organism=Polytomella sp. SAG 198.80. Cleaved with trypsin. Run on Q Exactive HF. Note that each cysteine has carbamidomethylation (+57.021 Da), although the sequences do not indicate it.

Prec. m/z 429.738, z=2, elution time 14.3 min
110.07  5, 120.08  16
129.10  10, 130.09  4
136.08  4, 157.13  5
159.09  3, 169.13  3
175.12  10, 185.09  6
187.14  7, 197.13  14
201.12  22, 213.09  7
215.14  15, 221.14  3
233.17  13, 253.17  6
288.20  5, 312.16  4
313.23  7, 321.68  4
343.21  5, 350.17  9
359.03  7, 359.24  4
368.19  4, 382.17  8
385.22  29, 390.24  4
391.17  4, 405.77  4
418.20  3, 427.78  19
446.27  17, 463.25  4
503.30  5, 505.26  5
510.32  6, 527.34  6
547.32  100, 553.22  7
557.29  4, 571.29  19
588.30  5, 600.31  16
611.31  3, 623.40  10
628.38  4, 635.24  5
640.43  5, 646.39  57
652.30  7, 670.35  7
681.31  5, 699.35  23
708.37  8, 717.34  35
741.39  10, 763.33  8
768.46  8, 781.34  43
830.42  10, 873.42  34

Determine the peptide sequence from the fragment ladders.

Precursor m/z = 429.738, charge = 2+, neutral mass = 857.461 Da.

The y series is read from the C-terminus and starts from water plus a proton (19.018):
y1 175.12: +156.10 = R
y2 288.20: +113.08 = L/I
y3 359.24: +71.04 = A
y4 446.27: +87.03 = S
y5 547.32: +101.05 = T
y6 646.39: +99.07 = V
How far from the last y ion to MH+? 212.08 = perhaps D + P (order unknown)

b series from the N-terminal end, starting value H+ (1.007):
b2 213.09: +212.08 = perhaps D + P (order unknown)
b3 312.16: +99.07 = V

These singly charged ions give only part of the sequence: [212.08]VTSALR. Mass does not tell L from I, so L stands for either.

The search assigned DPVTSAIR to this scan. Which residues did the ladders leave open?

212.08 Da is DP, whose residues add up to 212.080.
Total: 857.461 Da calculated, 857.461 Da from the precursor.

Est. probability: 99%
Fragment ions:
- 175.12: y1
- 288.20: y2
- 359.24: y3
- 446.27: y4
- 547.32: y5
- 646.39: y6
- 213.09: b2
- 312.16: b3
- 628.38: y6-H2O
- 185.09: a2